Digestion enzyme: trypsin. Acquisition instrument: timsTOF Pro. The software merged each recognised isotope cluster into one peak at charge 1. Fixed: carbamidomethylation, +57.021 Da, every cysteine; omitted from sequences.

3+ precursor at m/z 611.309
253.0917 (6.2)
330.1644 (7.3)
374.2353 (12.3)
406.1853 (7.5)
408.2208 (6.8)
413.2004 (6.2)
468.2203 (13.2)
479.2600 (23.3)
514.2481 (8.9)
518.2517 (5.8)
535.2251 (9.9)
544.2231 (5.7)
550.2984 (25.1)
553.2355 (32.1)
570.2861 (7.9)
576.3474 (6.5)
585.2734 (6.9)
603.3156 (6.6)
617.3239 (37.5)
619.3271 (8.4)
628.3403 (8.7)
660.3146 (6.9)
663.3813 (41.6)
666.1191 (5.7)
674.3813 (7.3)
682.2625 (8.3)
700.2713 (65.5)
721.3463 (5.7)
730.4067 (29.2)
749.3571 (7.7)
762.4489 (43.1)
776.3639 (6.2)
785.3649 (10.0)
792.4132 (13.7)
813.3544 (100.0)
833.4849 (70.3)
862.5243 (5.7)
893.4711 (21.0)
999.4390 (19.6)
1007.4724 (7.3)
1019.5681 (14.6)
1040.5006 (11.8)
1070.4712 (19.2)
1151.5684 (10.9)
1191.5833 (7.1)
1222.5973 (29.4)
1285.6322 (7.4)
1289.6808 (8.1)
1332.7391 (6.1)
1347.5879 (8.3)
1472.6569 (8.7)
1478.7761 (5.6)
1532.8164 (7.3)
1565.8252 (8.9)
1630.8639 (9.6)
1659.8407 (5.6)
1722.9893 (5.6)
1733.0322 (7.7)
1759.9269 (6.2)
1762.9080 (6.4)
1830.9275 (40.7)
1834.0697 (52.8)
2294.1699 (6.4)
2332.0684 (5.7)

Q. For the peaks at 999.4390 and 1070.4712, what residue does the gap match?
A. A residue mass of 71.0371, that of alanine (A), matches the observed gap of 71.0322.

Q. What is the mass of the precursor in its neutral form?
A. That works out to 1830.905 Da: (m/z − 1.00728) × 3.

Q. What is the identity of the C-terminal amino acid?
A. Lysine, K.

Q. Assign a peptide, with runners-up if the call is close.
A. HNATEM(+15.99)IWAVLAAFNK, probability 0.99

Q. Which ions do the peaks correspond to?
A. 408.2208: y3; 479.2600: y4; 550.2984: y5; 663.3813: y6; 762.4489: y7; 833.4849: y8; 1019.5681: y9; 553.2355: b5; 700.2713: b6; 813.3544: b7; 999.4390: b8; 1070.4712: b9; 585.2734: b10 2+; 1630.8639: y15-CH4SO; 406.1853: b4-H2O; 535.2251: b5-H2O; 682.2625: b6-H2O; 749.3571: b7-CH4SO; 785.3649: a7

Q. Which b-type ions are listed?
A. b5, b6, b7, b8, b9 and b10.

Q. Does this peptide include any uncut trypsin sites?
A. The peptide contains none.